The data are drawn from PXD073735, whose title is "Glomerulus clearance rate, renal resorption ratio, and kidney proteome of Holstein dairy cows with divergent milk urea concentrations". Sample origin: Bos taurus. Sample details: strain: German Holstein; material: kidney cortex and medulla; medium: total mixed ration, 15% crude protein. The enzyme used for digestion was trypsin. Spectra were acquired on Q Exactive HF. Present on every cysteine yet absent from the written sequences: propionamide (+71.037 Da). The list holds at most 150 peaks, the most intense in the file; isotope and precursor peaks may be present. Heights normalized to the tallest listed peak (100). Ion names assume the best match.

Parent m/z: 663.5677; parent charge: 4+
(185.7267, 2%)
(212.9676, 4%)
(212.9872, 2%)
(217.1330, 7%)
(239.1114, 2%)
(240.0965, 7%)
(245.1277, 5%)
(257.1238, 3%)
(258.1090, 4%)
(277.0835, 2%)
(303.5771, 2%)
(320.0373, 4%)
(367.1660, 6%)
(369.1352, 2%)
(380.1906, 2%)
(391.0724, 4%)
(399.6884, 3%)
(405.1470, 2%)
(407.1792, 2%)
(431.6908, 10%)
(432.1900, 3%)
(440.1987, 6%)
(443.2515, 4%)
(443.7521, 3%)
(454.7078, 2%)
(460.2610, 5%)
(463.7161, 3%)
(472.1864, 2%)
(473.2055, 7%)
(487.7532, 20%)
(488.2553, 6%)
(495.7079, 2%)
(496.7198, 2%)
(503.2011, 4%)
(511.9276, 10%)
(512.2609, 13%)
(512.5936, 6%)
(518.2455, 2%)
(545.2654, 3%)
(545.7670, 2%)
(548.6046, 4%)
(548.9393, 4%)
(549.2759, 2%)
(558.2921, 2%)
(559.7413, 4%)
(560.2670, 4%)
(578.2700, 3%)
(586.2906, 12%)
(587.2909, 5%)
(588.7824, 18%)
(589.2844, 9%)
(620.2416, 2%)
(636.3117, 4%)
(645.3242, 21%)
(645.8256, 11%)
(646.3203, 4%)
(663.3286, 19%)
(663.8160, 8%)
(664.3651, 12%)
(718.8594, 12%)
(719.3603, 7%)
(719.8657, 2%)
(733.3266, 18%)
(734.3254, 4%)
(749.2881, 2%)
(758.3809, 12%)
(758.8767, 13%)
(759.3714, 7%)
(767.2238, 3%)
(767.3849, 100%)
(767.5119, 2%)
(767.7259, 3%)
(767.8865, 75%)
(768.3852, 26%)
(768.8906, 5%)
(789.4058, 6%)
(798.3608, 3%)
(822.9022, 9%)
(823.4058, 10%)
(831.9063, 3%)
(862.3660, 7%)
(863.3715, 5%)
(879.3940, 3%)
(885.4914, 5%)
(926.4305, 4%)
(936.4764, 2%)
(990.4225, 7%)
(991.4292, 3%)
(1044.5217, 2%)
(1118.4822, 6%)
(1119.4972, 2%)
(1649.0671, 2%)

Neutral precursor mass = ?
Multiplying (m/z − 1.00728) by 4 gives a neutral mass of 2650.242 Da.

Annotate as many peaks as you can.
y3 460.2610
y6(2+) 380.1906
y8(2+) 487.7532
y9(2+) 545.2654
y10(2+) 588.7824
y11(2+) 645.3242
y12(2+) 718.8594
y13(2+) 767.3849
y13(3+) 511.9276
b4 473.2055
b5 586.2906
b6 733.3266
b7 862.3660
b8 990.4225
b9 1118.4822
y13-H2O(2+) 758.3809
y13-NH3(2+) 758.8767
y14-NH3(2+) 822.9022
b8-CH4SO 926.4305
a5 558.2921
internal-PF-CO 217.1330
internal-EQ-H2O 240.0965
internal-PF 245.1277
internal-QQ 257.1238
internal-EQ 258.1090
internal-M(+15.99)E 277.0835
internal-PFLSD 560.2670
internal-PM(+15.99)DIM(+15.99) 620.2416
internal-PM(+15.99)DIM(+15.99)E 749.2881
y8(2+) 13C 488.2553
y13(3+) 13C 512.2609
y13(3+) 13C2 512.5936
y9(2+) 13C 545.7670
b5 13C 587.2909
y10(2+) 13C 589.2844
y11(2+) 13C 645.8256
y12(2+) 13C 719.3603
y12(2+) 13C2 719.8657
b6 13C 734.3254
y13-NH3(2+) 13C 759.3714
y13(2+) 13C 767.8865
y13(2+) 13C2 768.3852
y13(2+) 13C3 768.8906
y14-NH3(2+) 13C 823.4058
b7 13C 863.3715
b8 13C 991.4292

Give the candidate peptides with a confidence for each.
IPM(+15.99)DIM(+15.99)EQQPFLSDSKPSDRER
Conf.: 95%
Could also be: none in contention